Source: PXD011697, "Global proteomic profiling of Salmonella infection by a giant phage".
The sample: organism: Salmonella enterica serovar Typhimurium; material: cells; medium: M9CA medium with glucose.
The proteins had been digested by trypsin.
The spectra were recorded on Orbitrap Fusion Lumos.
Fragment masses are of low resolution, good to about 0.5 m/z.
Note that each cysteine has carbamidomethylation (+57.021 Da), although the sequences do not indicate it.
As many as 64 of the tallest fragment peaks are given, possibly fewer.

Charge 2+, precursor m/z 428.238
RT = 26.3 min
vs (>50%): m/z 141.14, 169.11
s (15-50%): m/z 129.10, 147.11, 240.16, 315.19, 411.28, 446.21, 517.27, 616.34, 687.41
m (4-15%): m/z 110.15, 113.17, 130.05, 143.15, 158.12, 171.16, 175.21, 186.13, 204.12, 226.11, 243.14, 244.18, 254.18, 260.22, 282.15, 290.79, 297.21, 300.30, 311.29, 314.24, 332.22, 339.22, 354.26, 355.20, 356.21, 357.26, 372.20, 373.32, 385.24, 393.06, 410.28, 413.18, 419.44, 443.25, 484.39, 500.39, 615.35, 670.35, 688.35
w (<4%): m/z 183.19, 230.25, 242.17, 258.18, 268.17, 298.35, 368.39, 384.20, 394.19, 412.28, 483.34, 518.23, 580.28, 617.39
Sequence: (+26.02)-AAAVANQGK [85%]
Monoisotopic mass: 854.4610 Da
Marked peaks: 129.10: y1-H2O | 141.14: a2 | 147.11: y1 | 169.11: b2 | 186.13: y2-H2O | 204.12: y2 | 240.16: b3 | 314.24: y3-H2O | 315.19: y3-NH3 | 332.22: y3 | 339.22: b4 | 410.28: b5 | 446.21: y4 | 517.27: y5 | 518.23: y5 13C | 616.34: y6 | 617.39: y6 13C | 670.35: y7-NH3 | 687.41: y7 | 688.35: y7 13C